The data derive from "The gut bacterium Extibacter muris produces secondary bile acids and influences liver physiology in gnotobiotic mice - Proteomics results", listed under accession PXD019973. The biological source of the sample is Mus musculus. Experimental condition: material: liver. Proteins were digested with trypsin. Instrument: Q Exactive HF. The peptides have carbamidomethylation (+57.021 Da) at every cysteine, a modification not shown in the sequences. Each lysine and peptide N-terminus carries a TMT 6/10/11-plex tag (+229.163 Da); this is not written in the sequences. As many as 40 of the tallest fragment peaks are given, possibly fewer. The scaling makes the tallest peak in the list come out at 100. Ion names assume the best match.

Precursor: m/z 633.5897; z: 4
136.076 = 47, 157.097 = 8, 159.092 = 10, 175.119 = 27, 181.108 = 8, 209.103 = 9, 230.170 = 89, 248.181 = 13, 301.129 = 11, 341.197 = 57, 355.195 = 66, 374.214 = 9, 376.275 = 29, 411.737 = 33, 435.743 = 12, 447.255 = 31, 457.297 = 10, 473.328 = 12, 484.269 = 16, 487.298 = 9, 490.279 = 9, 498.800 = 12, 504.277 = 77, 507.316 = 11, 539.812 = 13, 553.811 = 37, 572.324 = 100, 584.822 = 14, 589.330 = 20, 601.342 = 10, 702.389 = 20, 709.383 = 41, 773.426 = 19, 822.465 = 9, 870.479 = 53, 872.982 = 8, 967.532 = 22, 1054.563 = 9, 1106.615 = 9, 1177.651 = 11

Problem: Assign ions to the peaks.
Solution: 175.119: y_1, 374.214: y_3, 487.298: y_4, 601.342: y_5, 702.389: y_6, 773.426: y_7, 870.479: y_8, 435.743: y_8²⁺, 967.532: y_9, 484.269: y_9²⁺, 1054.563: y_10, 457.297: b_2, 572.324: b_3, 709.383: b_4, 355.195: b_4²⁺, 822.465: b_5, 411.737: b_5²⁺, 447.255: b_6²⁺, 504.277: b_7²⁺, 1106.615: b_8, 553.811: b_8²⁺, 1177.651: b_9, 589.330: b_9²⁺, 181.108: internal-AH-CO, 209.103: internal-AH, 301.129: internal-HY, 136.076: immonium Y, 230.170: tag ion

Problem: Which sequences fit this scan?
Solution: LNDHLANVAHYSPPATNLQAR
Estimated confidence: high

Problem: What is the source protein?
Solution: 2-oxoadipate dehydrogenase complex component E1 (Dhtkd1, A2ATU0), residues 489 to 509.

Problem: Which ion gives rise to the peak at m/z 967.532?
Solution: It is y_9 at m/z 967.532: the last 9 residues (PPATNLQAR), charge 1+.

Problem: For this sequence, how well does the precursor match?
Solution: Calculation gives m/z 633.5884, hence an error of +2.1 ppm.

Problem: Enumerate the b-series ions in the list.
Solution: b2, b3, b4, b5, b6, b7, b8 and b9.